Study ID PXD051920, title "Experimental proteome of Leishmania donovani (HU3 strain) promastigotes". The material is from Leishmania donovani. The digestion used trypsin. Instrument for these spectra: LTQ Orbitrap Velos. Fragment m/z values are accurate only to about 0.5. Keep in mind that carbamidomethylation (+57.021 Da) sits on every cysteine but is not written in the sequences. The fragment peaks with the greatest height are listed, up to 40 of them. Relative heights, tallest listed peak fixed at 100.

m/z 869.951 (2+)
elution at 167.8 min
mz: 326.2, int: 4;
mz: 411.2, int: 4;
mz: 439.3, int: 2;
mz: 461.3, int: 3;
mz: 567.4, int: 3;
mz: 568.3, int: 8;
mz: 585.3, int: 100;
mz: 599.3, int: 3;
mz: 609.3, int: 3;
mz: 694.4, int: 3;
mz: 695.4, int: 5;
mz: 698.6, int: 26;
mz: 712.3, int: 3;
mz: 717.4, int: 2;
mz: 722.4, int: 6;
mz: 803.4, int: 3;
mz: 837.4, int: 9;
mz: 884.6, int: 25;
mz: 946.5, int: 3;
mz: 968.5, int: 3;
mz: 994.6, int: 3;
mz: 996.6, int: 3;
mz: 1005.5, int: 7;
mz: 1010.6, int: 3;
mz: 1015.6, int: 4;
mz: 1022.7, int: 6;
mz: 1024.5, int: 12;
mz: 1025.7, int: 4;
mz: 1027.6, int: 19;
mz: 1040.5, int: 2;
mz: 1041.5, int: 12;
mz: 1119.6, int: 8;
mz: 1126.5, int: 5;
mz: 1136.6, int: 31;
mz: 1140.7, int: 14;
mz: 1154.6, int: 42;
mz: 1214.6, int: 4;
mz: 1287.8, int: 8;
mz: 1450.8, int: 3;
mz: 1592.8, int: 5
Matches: {"NSSYFIE[Methyl]WIPNNIK": "very likely, 90%"}
Mods: methylation on E7
Elemental formula: C82H119N19O23
Monoisotopic mass: 1737.8726 Da
Intensity explained: 81%
Cleavages seen: 8 of 13
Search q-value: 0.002
Measured neutral mass: 1737.887 Da
Order not fixed by the main ion series: N1-S3, P10-I13
Peaks accounted for:
mz: 326.2, int: 4 <?>;
mz: 411.2, int: 4 <?>;
mz: 439.3, int: 2 <?>;
mz: 461.3, int: 3 <?>;
mz: 567.4, int: 3 <y5-H2O>;
mz: 568.3, int: 8 <y5-NH3>;
mz: 585.3, int: 100 <y5>;
mz: 599.3, int: 3 <b5>;
mz: 609.3, int: 3 <?>;
mz: 694.4, int: 3 <b6-H2O>;
mz: 695.4, int: 5 <b6-NH3>;
mz: 698.6, int: 26 <y6>;
mz: 712.3, int: 3 <b6>;
mz: 717.4, int: 2 <?>;
mz: 722.4, int: 6 <?>;
mz: 803.4, int: 3 <?>;
mz: 837.4, int: 9 <b7-H2O>;
mz: 884.6, int: 25 <y7>;
mz: 946.5, int: 3 <?>;
mz: 968.5, int: 3 <?>;
mz: 994.6, int: 3 <?>;
mz: 996.6, int: 3 <?>;
mz: 1005.5, int: 7 <?>;
mz: 1010.6, int: 3 <y8-NH3>;
mz: 1015.6, int: 4 <?>;
mz: 1022.7, int: 6 <?>;
mz: 1024.5, int: 12 <b8-NH3>;
mz: 1025.7, int: 4 <?>;
mz: 1027.6, int: 19 <y8>;
mz: 1040.5, int: 2 <?>;
mz: 1041.5, int: 12 <b8>;
mz: 1119.6, int: 8 <?>;
mz: 1126.5, int: 5 <?>;
mz: 1136.6, int: 31 <b9-H2O>;
mz: 1140.7, int: 14 <y9>;
mz: 1154.6, int: 42 <b9>;
mz: 1214.6, int: 4 <?>;
mz: 1287.8, int: 8 <y10>;
mz: 1450.8, int: 3 <y11>;
mz: 1592.8, int: 5 <b13>